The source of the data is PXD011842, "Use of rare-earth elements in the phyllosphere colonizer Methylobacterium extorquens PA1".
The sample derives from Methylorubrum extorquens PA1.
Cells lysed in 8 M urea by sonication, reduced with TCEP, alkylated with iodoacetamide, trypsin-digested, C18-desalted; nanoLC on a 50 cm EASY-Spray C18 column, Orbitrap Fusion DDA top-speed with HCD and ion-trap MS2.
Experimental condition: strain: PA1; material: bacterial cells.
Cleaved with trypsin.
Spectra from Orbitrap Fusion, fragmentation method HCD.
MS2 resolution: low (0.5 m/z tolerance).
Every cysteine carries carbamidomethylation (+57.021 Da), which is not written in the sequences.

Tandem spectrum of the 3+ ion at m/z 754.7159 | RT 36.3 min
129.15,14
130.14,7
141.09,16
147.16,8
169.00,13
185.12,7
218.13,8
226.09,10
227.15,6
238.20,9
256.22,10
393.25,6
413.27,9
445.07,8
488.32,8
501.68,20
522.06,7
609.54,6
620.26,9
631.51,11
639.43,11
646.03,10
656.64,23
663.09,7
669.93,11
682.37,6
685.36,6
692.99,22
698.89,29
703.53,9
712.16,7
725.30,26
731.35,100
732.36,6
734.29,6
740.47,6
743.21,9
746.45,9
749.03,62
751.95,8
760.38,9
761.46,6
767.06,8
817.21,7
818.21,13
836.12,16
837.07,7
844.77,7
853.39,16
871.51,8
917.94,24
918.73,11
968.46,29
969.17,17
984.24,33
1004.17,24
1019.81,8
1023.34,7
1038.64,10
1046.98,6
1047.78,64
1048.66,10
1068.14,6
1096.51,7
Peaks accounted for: y20^3 = 731.35, y19^2 = 1047.78, precursor-H2O^3 = 749.03, y19^3 = 698.89, y17^2 = 968.46, y16^2 = 917.94, y18^2 = 1004.17, y8^2 or b15^3 = 501.68, y15^2 = 853.39, a2 = 141.09, y1-H2O = 129.15, b2 = 169.00, y14^2 = 818.21, y5 or b13^2 = 631.51, y18^3 = 669.93, b3 = 256.22, y19-H2O^2 = 1038.64, y12^2 = 703.53, b3-H2O = 238.20, y6 = 760.38, y7^2 or y4 = 445.07, y2 = 218.13, b15^2 = 751.95, y7-NH3 = 871.51, y1 = 147.16, y20^2 = 1096.51, b19^2 = 1023.34
Leading candidate: APSATEATKSN[Deamidated]SDLKEWQVAK (prob. 60%); APSATEATKSNSDLKEWQ[Deamidated]VAK (prob. 5%); something unlisted (prob. 35%)
The peaks do not settle the modification site.